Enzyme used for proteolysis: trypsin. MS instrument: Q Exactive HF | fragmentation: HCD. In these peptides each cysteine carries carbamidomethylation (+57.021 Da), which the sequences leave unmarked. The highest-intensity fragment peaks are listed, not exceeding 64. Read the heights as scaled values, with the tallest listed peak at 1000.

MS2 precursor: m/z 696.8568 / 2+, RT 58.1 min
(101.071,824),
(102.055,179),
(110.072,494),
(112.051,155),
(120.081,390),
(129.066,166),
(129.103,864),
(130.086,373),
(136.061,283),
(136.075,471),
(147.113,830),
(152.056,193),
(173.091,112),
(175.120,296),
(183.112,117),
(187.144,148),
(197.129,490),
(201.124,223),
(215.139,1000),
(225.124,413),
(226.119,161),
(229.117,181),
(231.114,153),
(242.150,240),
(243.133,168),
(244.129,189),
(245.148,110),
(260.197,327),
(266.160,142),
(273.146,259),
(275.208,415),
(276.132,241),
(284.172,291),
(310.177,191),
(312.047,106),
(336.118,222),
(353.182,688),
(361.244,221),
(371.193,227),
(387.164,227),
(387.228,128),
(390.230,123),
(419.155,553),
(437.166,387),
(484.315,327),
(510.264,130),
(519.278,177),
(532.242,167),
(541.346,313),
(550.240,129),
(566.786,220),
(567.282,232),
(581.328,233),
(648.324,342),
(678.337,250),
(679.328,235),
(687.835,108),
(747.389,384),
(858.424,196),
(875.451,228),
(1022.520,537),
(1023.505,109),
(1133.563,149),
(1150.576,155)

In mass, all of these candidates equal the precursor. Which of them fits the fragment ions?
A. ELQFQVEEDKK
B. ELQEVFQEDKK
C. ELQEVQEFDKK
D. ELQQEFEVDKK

A. b and y ions that find a matching peak: 11 for A, 8 for B, 7 for C and 7 for D.

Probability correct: 0.99
Peak assignments: a2+ (215.139) | y1-H2O+ (129.103) | y1+ (147.113) | imm. Q (101.071) | b3-H2O+ (353.182) | y8+ (1022.520) | y2+ (275.208) | b2-H2O+ (225.124) | imm. F (120.081) | y6+ (747.389) | y1-NH3+ (130.086) | y5+ (648.324) | y9-NH3++ (567.282) | y7+ (875.451) | b3+ (371.193) | y9-H2O++ (566.786) | y7-NH3+ (858.424) | a1+ (102.055) | y4+ (519.278) | b2+ (243.133) | y9+ (1150.576) | y3+ (390.230)